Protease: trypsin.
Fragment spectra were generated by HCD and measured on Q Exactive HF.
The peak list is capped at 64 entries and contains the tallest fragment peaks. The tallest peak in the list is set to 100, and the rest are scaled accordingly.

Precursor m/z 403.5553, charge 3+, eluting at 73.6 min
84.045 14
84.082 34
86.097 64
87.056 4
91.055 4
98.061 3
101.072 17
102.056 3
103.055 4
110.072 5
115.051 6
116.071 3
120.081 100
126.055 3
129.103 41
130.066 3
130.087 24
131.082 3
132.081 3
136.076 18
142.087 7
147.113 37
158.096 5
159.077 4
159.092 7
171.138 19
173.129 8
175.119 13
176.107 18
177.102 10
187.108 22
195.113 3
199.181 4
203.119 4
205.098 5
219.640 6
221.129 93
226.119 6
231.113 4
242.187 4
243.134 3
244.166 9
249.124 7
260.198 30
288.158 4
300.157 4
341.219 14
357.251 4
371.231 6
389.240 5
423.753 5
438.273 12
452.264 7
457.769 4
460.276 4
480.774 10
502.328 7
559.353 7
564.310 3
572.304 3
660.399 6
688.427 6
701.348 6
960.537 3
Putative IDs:
* TFGGGTK[+58.0055]LEIK [0.35]
* TFGGGTK[+58.0055]LELK [0.35]
Measured neutral mass: 1207.644 Da
Explained peaks under the best match:
147.113  y1
260.198  y2
389.240  y3
502.328  y4
688.427  y5
423.753  y7 2+
452.264  y8 2+
960.537  y9
480.774  y9 2+
249.124  b2
129.103  y1-H2O
130.087  y1-NH3
242.187  y2-H2O
371.231  y3-H2O
231.113  b2-H2O
221.129  a2
87.056  int. GG-CO
115.051  int. GG
131.082  int. GT-CO
159.077  int. GT
177.102  int. FG-CO
205.098  int. FG
243.134  int. LE
288.158  int. TK[+58.0055]
84.045  Imm-E-H2O
84.082  Imm-K-NH3
86.097  Imm-L/I
102.056  Imm-E
120.081  Imm-F